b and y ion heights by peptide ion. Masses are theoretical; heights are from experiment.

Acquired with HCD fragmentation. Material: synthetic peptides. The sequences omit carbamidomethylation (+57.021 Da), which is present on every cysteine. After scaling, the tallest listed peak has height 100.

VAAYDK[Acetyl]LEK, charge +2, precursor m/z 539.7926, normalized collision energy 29
147.113 ... 12 <y1>
171.113 ... 59 <b2>
242.150 ... 14 <b3>
276.155 ... 4 <y2>
389.239 ... 4 <y3>
419.221 ... 6 <y6^2>
454.740 ... 9 <y7^2>
490.258 ... 2 <y8^2>
520.240 ... 5 <b5>
559.345 ... 8 <y4>
674.372 ... 27 <y5>
837.435 ... 38 <y6>
908.472 ... 100 <y7>
979.509 ... 45 <y8>

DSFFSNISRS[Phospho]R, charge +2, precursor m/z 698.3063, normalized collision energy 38
175.119 ... 77 <y1>
203.066 ... 100 <b2>
350.135 ... 83 <b3>
497.203 ... 26 <b4>
585.250 ... 17 <y4>
1054.495 ... 18 <b9>

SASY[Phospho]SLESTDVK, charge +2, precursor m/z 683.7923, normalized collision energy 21
147.113 ... 9 <y1>
159.076 ... 9 <b2>
246.108 ... 5 <b3>
246.181 ... 8 <y2>
361.208 ... 4 <y3>
462.256 ... 5 <y4>
489.138 ... 6 <b4>
549.288 ... 24 <y5>
576.170 ... 3 <b5>
604.758 ... 100 <y10^2>
640.276 ... 6 <y11^2>
678.330 ... 20 <y6>
689.254 ... 4 <b6>
791.415 ... 9 <y7>
818.297 ... 11 <b7>
878.447 ... 17 <y8>
905.329 ... 3 <b8>
1121.476 ... 13 <y9>
1208.508 ... 17 <y10>
1220.472 ... 5 <b11>

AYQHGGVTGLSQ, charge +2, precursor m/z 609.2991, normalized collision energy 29
147.076 ... 52 <y1>
234.108 ... 100 <y2>
536.265 ... 11 <b11^2>
713.337 ... 33 <b7>
814.384 ... 8 <b8>
871.406 ... 40 <b9>
984.490 ... 88 <b10>
1071.522 ... 31 <b11>

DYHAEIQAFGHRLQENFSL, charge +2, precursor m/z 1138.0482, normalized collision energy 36
110.071 ... 54 <imm H>
132.102 ... 1 <y1>
219.134 ... 2 <y2>
416.156 ... 100 <b3>
487.194 ... 44 <b4>
616.236 ... 68 <b5>
729.320 ... 19 <b6>
833.908 ... 3 <b14^2>
857.379 ... 10 <b7>
928.416 ... 8 <b8>
955.451 ... 7 <b16^2>
999.003 ... 8 <y17^2>
1006.532 ... 9 <y8>
1028.985 ... 2 <b17^2>
1072.501 ... 2 <b18^2>
1075.484 ... 2 <b9>
1143.591 ... 6 <y9>
1200.612 ... 14 <y10>
1347.680 ... 11 <y11>
1418.718 ... 11 <y12>
1546.776 ... 6 <y13>

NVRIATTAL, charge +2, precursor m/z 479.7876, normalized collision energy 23
132.102 ... 46 <y1>
203.139 ... 42 <y2>
214.119 ... 3 <b2>
304.187 ... 7 <y3>
328.198 ... 2 <b6^2>
370.220 ... 16 <b3>
378.722 ... 12 <b7^2>
405.234 ... 54 <y4>
414.240 ... 20 <b8^2>
483.304 ... 3 <b4>
554.341 ... 18 <b5>
589.356 ... 2 <y6>
655.389 ... 24 <b6>
745.457 ... 12 <y7>
756.436 ... 70 <b7>
827.473 ... 100 <b8>

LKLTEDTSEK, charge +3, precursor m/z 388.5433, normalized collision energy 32
147.113 ... 82 <y1>
182.097 ... 2 <y3^2>
232.621 ... 4 <y4^2>
242.186 ... 37 <b2>
276.155 ... 34 <y2>
293.184 ... 2 <b5^2>
355.270 ... 14 <b3>
363.187 ... 100 <y3>
401.221 ... 2 <b7^2>
456.318 ... 13 <b4>
464.235 ... 81 <y4>
509.259 ... 3 <b9^2>
525.769 ... 43 <y9^2>
579.262 ... 55 <y5>
585.361 ... 4 <b5>
700.388 ... 6 <b6>
708.305 ... 13 <y6>
809.352 ... 27 <y7>
922.436 ... 10 <y8>

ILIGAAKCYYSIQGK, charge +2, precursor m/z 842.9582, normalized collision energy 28
147.113 ... 7 <y1>
204.134 ... 35 <y2>
227.175 ... 55 <b2>
332.193 ... 33 <y3>
340.259 ... 5 <b3>
397.281 ... 5 <b4>
445.277 ... 8 <y4>
468.318 ... 7 <b5>
532.309 ... 17 <y5>
539.355 ... 9 <b6>
573.784 ... 4 <y9^2>
609.303 ... 4 <y10^2>
620.823 ... 3 <b11^2>
644.821 ... 7 <y11^2>
667.450 ... 5 <b7>
673.332 ... 45 <y12^2>
695.372 ... 11 <y6>
729.874 ... 100 <y13^2>
741.395 ... 1 <b13^2>
769.905 ... 2 <b14^2>
786.416 ... 27 <y14^2>
827.481 ... 5 <b8>
858.436 ... 10 <y7>
990.544 ... 7 <b9>
1018.466 ... 31 <y8>
1146.561 ... 27 <y9>
1153.607 ... 8 <b10>
1217.598 ... 26 <y10>
1240.639 ... 12 <b11>
1288.635 ... 9 <y11>
1345.657 ... 40 <y12>
1353.724 ... 14 <b12>
1458.741 ... 18 <y13>
1481.782 ... 9 <b13>
1538.804 ... 3 <b14>

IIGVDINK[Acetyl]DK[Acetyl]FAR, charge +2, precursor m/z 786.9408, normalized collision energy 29
175.119 ... 11 <y1>
227.175 ... 33 <b2>
246.156 ... 10 <y2>
284.197 ... 44 <b3>
383.265 ... 9 <b4>
393.224 ... 13 <y3>
481.756 ... 2 <y7^2>
498.292 ... 16 <b5>
538.298 ... 6 <y8^2>
563.330 ... 16 <y4>
595.812 ... 4 <y9^2>
645.346 ... 3 <y10^2>
673.857 ... 10 <y11^2>
678.357 ... 29 <y5>
730.399 ... 17 <y12^2>
848.462 ... 24 <y6>
962.505 ... 66 <y7>
1075.589 ... 31 <y8>
1190.616 ... 95 <y9>
1289.685 ... 11 <y10>
1346.706 ... 100 <y11>

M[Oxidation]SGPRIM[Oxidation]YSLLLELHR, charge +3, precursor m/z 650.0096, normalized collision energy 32
175.119 ... 45 <y1>
235.075 ... 15 <b2>
312.178 ... 17 <y2>
329.671 ... 3 <b6^2>
334.198 ... 8 <y5^2>
390.740 ... 8 <y6^2>
403.188 ... 18 <b7^2>
425.262 ... 33 <y3>
447.282 ... 3 <y7^2>
484.720 ... 13 <b8^2>
528.236 ... 20 <b9^2>
554.305 ... 65 <y4>
572.330 ... 2 <y9^2>
584.778 ... 7 <b10^2>
641.320 ... 13 <b11^2>
658.334 ... 8 <b6>
667.389 ... 100 <y5>
697.862 ... 5 <b12^2>
780.473 ... 65 <y6>
805.370 ... 12 <b7>
828.966 ... 5 <y13^2>
857.477 ... 10 <y14^2>
893.557 ... 25 <y7>
900.993 ... 7 <y15^2>
968.433 ... 7 <b8>
980.589 ... 10 <y8>
1055.465 ... 10 <b9>
1143.652 ... 3 <y9>
1168.549 ... 13 <b10>
1281.633 ... 3 <b11>

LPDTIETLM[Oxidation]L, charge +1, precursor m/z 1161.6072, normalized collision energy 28
211.144 ... 5 <b2>
279.137 ... 28 <y2>
326.171 ... 19 <b3>
392.221 ... 12 <y3>
427.219 ... 68 <b4>
493.269 ... 9 <y4>
540.303 ... 59 <b5>
622.312 ... 15 <y5>
669.345 ... 96 <b6>
735.396 ... 6 <y6>
770.393 ... 100 <b7>
836.443 ... 4 <y7>
883.477 ... 84 <b8>
1030.513 ... 53 <b9>
1048.523 ... 21 <y9>